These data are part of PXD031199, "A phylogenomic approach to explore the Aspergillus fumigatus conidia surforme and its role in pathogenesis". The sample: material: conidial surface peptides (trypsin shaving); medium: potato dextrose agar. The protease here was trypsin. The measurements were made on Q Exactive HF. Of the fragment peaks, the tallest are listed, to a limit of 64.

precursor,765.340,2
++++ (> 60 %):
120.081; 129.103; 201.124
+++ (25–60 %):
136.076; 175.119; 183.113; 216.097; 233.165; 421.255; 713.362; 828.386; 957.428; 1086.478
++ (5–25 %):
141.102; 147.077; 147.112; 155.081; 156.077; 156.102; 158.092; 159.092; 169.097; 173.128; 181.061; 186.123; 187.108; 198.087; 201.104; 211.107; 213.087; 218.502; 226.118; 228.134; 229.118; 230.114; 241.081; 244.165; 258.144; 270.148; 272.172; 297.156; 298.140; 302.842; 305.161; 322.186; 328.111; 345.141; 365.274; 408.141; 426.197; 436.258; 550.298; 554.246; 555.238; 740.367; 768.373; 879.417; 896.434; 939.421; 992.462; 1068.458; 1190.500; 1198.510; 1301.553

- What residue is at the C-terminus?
  Arginine, written R.

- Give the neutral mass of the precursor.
  Mass (neutral) 1528.665 Da, computed as (m/z − 1.00728) × 2.

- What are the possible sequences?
  EVSQEEDYEVFR [secure]

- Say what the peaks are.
  120.08 imm(F), 136.08 imm(Y), 158.09 y1-NH3, 169.10 internal-VS-H2O, 175.12 y1, 187.11 internal-VS, 198.09 internal-SQ-H2O, 201.12 a2, 211.11 b2-H2O, 216.10 internal-SQ, 229.12 b2, 298.14 b3-H2O, 305.16 y2-NH3, 322.19 y2, 345.14 internal-SQE, 408.14 internal-EDY, 421.26 y3, 426.20 b4-H2O, 550.30 y4, 555.24 b5-H2O, 713.36 y5, 828.39 y6, 939.42 y7-H2O, 957.43 y7, 1068.46 y8-H2O, 1086.48 y8, 1301.55 y10

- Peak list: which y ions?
  y1, y2, y3, y4, y5, y6, y7, y8 and y10.